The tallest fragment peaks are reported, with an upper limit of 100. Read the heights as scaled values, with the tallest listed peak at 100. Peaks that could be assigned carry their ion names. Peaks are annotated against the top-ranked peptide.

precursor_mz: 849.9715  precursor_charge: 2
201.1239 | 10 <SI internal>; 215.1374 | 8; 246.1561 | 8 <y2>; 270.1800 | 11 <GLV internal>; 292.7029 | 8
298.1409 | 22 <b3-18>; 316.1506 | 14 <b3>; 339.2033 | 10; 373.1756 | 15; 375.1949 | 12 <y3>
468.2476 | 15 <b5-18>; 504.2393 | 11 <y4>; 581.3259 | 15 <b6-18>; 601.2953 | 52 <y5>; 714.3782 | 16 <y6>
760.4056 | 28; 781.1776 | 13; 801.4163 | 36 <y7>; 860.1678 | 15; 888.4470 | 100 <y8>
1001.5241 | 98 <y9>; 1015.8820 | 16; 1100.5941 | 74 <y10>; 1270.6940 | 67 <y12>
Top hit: DSILGLVLSSLPEEAR [confident]
Mods: none; Calculated monoisotopic mass: 1697.9200 Da; Share of listed intensity explained: 83%; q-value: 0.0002; Order not shown by the fragments: D1-I3, G5-L6, A15-R16

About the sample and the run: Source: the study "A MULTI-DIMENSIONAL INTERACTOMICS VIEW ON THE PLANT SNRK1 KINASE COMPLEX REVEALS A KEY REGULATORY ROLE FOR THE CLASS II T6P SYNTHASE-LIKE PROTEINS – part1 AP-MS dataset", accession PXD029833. Taxonomy: Arabidopsis thaliana. Protease used: trypsin.